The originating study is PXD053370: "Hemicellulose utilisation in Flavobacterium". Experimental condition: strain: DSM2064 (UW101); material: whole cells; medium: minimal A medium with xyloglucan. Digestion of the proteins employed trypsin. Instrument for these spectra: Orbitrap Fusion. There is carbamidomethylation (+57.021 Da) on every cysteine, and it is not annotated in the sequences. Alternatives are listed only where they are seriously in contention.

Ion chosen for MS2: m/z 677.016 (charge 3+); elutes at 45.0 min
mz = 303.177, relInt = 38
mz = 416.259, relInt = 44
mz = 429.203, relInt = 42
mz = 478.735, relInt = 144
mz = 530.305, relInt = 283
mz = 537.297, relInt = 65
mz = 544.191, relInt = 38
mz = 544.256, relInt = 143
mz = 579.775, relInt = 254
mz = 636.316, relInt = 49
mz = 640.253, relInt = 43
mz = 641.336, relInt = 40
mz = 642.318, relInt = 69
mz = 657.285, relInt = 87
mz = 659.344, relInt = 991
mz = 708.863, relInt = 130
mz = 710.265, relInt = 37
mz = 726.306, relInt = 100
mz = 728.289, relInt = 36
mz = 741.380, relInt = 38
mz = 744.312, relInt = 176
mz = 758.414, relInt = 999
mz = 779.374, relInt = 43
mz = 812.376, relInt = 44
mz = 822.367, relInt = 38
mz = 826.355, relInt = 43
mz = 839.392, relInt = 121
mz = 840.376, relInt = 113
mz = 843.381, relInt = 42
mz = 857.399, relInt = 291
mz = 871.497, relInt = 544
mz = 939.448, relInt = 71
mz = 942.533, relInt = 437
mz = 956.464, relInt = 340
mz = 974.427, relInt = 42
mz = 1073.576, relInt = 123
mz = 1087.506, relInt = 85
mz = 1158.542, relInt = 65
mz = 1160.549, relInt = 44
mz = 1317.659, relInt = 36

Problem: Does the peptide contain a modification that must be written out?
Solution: No, none.

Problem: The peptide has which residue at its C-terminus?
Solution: That is arginine (R).

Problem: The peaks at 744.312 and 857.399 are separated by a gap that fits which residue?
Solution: The two peaks differ by 113.087; this matches leucine or isoleucine (L/I), residue mass 113.084.

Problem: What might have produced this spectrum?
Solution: IANDNESLVMALVENIQR
Confidence in the match: very strong, 99%

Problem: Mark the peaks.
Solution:
y_2	303.18
y_3	416.26
y_4	530.31
y_9++	537.30
b_6-NH3	640.25
y_5-H2O	641.34
y_5-NH3	642.32
b_6	657.29
y_5	659.34
b_7-H2O	726.31
y_6-NH3	741.38
b_7	744.31
y_6	758.41
b_8-H2O	839.39
b_8-NH3	840.38
b_8	857.40
y_7	871.50
b_9-NH3	939.45
y_8	942.53
b_9	956.46
y_9	1073.58
b_10	1087.51
b_11	1158.54

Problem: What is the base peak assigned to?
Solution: Ion: y_6. m/z: 758.414. Corresponds to the last 6 residues (VENIQR), charge 1+.